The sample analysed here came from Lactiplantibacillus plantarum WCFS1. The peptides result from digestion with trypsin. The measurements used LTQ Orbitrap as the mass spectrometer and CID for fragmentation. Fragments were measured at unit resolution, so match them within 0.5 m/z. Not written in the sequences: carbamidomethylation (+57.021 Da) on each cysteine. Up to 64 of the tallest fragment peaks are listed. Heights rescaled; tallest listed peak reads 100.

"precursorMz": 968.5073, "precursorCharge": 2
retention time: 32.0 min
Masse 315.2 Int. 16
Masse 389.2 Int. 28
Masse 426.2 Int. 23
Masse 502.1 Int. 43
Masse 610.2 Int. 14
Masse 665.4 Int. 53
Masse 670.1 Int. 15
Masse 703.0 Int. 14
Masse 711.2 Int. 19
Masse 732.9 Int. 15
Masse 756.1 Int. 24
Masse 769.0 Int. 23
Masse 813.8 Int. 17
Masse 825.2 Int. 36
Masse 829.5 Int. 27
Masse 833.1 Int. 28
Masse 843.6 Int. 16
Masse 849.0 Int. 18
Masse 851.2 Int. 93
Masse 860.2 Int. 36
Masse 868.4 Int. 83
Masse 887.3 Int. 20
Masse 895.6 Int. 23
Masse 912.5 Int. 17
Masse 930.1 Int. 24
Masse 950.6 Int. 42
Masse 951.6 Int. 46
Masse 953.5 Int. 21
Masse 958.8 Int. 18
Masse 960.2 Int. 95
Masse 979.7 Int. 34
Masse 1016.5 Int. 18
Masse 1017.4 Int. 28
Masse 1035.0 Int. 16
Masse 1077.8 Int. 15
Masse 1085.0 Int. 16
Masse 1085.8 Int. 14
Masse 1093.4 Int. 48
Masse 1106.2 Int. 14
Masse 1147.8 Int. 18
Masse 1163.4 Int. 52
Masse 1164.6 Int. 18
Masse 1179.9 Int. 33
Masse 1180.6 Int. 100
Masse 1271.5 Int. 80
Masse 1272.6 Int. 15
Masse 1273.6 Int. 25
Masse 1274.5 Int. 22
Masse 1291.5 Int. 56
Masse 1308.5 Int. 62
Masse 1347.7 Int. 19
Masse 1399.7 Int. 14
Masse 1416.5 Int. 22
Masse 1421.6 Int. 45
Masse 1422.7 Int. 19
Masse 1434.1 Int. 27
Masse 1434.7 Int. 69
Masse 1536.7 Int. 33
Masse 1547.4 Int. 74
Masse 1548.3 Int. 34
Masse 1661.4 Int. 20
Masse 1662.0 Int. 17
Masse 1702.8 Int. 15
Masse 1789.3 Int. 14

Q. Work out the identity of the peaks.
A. 389.2 y3, 502.1 y4, 610.2 b6-H2O, 665.4 y5, 711.2 y11++, 756.1 b7, 769.0 y12++, 825.2 b8-H2O, 833.1 y13++, 851.2 y6, 868.4 y14++, 895.6 b15++, 960.2 p-NH3++, 1093.4 y8, 1180.6 y9, 1271.5 b11, 1272.6 b11 13C, 1308.5 y10, 1416.5 b12-H2O, 1421.6 y11, 1422.7 y11 13C, 1434.7 b12, 1536.7 y12, 1547.4 b13, 1548.3 b13 13C

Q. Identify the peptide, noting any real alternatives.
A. SIAQDLQSNKWYLNQK (99%)

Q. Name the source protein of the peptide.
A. Lipoprotein (orf25, Q6LWF2), residues 27 to 42.

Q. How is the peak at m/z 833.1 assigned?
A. Ion y13++ is the peak at m/z 833.1: the last 13 residues (QDLQSNKWYLNQK), charge 2+.